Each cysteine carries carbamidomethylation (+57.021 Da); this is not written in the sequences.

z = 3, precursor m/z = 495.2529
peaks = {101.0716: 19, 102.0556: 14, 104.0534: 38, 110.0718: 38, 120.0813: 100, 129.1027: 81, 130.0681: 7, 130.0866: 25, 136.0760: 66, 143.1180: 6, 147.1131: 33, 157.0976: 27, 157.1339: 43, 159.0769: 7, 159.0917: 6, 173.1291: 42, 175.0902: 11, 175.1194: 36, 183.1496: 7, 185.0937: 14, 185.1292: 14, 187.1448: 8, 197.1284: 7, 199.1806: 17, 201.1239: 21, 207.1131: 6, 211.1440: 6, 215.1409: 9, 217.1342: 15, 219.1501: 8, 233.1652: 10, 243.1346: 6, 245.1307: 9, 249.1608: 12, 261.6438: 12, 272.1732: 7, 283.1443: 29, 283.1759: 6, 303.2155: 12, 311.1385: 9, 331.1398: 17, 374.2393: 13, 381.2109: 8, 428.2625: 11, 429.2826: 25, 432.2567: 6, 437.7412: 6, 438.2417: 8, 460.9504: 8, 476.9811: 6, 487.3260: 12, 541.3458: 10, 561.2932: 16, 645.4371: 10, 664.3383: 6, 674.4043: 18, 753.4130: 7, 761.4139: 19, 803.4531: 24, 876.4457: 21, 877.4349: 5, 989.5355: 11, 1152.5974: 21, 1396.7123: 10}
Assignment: SPFYLDSLEEKR
Probability correct: 99%
Modified residues: none; Formula: C67H102N16O22; Calculated monoisotopic mass: 1482.7355 Da; Precursor mass error: +1.0 ppm; Intensity explained: 33%; Protein's organism: Homo sapiens; Order not fixed by the main ion series: S7-L8
Annotation:
* 102.06 = imm. E
* 120.08 = imm. F
* 136.08 = imm. Y
* 157.10 = a2
* 175.12 = y1
* 185.09 = b2
* 303.22 = y2
* 381.21 = y6^2
* 432.26 = y3
* 561.29 = y4
* 761.41 = y6
* 876.45 = y7
* 989.54 = y8
* 1152.60 = y9
* 1396.71 = y11

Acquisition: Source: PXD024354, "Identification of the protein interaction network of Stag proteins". The sample originates from Homo sapiens. Sample conditions: strain: HCT116 RAD21-mAID-mClover OsTIR1; material: chromatin-bound protein immunoprecipitate. Proteins were proteolysed with trypsin. Instrument: Q Exactive. Peaks come from MaxQuant's processed lists, in which most multiply charged fragments are given as 1+.